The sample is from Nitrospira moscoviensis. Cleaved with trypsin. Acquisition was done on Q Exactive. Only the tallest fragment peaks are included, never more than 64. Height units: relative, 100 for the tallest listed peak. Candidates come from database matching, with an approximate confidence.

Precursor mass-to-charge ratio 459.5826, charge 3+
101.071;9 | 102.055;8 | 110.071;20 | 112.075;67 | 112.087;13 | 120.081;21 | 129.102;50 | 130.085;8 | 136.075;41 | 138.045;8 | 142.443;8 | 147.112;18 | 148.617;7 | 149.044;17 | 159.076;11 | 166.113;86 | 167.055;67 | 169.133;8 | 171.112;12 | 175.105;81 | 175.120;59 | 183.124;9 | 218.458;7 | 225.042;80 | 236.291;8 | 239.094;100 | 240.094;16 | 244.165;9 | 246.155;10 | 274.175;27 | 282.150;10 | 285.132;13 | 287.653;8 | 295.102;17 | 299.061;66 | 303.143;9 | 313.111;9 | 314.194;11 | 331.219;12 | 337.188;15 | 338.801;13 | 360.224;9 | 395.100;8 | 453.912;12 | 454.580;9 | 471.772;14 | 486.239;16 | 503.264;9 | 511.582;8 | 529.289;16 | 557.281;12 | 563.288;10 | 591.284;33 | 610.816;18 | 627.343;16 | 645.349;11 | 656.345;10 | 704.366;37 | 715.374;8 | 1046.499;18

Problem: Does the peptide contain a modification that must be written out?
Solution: No, nothing to report.

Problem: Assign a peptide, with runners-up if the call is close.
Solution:
1. YRDGVLVAGDRR: 0.99

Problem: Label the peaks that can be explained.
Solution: immonium R-NH3 112.09; immonium Y 136.08; y2++ 166.11; y1 175.12; y5++ 287.65; b2-NH3 303.14; y2-NH3 314.19; y2 331.22; y6++ 337.19; parent-NH3+++ 453.91; y9++ 471.77; y4-NH3 486.24; y4 503.26; y10++ 529.29; y5-NH3 557.28; a5 563.29; b5 591.28; y6-NH3 656.35; b6 704.37; b10 1046.50

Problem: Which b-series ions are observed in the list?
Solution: b5, b6 and b10.